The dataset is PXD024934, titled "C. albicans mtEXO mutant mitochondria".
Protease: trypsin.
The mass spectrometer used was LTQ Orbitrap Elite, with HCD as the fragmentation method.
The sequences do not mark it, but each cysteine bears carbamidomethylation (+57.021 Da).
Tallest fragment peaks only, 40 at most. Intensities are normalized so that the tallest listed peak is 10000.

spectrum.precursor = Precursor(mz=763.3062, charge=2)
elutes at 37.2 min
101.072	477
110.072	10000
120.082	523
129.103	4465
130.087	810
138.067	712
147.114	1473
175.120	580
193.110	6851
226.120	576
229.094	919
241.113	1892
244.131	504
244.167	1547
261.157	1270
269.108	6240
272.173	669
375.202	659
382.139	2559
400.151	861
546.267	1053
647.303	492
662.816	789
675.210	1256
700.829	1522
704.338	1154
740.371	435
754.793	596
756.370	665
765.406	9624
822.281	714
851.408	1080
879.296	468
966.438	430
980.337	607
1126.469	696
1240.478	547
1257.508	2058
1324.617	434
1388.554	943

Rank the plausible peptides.
HMMCDFGTGNNNK (confidence 99%)

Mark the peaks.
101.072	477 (unassigned)
110.072	10000 (immonium H)
120.082	523 (immonium F)
129.103	4465 (y1-H2O)
130.087	810 (y1-NH3)
138.067	712 (unassigned)
147.114	1473 (y1)
175.120	580 (unassigned)
193.110	6851 (unassigned)
226.120	576 (unassigned)
229.094	919 (int NN)
241.113	1892 (a2)
244.131	504 (y2-NH3)
244.167	1547 (unassigned)
261.157	1270 (y2)
269.108	6240 (b2)
272.173	669 (unassigned)
375.202	659 (y3)
382.139	2559 (b3-H2O)
400.151	861 (b3)
546.267	1053 (y5)
647.303	492 (unassigned)
662.816	789 (unassigned)
675.210	1256 (b5)
700.829	1522 (unassigned)
704.338	1154 (y7)
740.371	435 (unassigned)
754.793	596 (prec-NH3^2)
756.370	665 (unassigned)
765.406	9624 (unassigned)
822.281	714 (b6)
851.408	1080 (y8)
879.296	468 (b7)
966.438	430 (y9)
980.337	607 (unassigned)
1126.469	696 (y10)
1240.478	547 (y11-NH3)
1257.508	2058 (y11)
1324.617	434 (unassigned)
1388.554	943 (y12)

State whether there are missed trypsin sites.
No, none.